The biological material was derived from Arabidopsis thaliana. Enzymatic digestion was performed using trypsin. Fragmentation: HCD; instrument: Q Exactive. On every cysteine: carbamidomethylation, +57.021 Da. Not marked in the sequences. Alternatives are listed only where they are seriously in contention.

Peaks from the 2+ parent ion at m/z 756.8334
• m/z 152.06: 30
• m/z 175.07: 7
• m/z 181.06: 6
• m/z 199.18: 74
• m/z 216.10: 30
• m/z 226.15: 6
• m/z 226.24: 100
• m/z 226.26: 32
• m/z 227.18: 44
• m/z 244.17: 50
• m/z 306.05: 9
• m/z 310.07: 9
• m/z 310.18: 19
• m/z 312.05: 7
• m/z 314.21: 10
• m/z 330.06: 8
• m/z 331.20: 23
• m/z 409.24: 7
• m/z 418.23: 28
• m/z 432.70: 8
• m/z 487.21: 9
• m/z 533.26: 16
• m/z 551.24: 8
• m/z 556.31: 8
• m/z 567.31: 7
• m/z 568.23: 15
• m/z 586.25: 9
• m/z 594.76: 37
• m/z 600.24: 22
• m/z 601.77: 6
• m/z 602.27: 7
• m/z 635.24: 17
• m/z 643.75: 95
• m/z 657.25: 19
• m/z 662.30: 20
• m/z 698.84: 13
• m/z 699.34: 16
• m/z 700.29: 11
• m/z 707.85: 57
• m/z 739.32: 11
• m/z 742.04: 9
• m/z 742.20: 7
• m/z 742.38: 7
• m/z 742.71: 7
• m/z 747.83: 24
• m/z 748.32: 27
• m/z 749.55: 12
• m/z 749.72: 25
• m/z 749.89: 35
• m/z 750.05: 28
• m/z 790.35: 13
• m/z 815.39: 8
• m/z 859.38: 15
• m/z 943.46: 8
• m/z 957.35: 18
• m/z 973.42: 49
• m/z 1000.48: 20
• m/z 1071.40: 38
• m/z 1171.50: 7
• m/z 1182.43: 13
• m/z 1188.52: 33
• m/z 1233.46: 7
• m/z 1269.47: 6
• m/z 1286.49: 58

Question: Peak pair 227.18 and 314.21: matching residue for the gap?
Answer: Between the peaks lies a gap of 87.03, matching serine (S), for which the residue mass is 87.03.

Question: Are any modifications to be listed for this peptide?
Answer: Yes, it has phosphorylation on S6.

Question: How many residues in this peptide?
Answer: Length: 13 residues.

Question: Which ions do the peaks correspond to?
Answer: 175.07 [internal-SS] | 199.18 [a2] | 216.10 [internal-SQ] | 226.15 [y2-18] | 227.18 [b2] | 244.17 [y2] | 314.21 [b3] | 331.20 [y3] | 418.23 [y4] | 487.21 [y9-98(2+)] | 533.26 [y5] | 551.24 [y10-98(2+)] | 556.31 [b5] | 594.76 [y11-98(2+)] | 600.24 [y10(2+)] | 635.24 [y11-17(2+)] | 643.75 [y11(2+)] | 662.30 [y6] | 700.29 [y12(2+)] | 707.85 [p-98(2+)] | 747.83 [p-18(2+)] | 748.32 [p-17(2+)] | 790.35 [y7] | 859.38 [y8-98] | 957.35 [y8] | 973.42 [y9-98] | 1071.40 [y9] | 1182.43 [y10-17] | 1188.52 [y11-98] | 1269.47 [y11-17] | 1286.49 [y11]

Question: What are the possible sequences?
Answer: LLSQNS[+79.9663]QEDSSPK
Assignment confidence: 99%
Lower-ranked matches: none

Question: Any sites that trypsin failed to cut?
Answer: It has none.

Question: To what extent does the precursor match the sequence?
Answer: Compared with the calculated m/z (756.8325), the error amounts to +1.2 ppm.

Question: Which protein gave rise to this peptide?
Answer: Histone-lysine N-methyltransferase ASHH1 (ASHH1, Q84WW6), residues 327 to 339 (other genes whose proteins hold it: 1).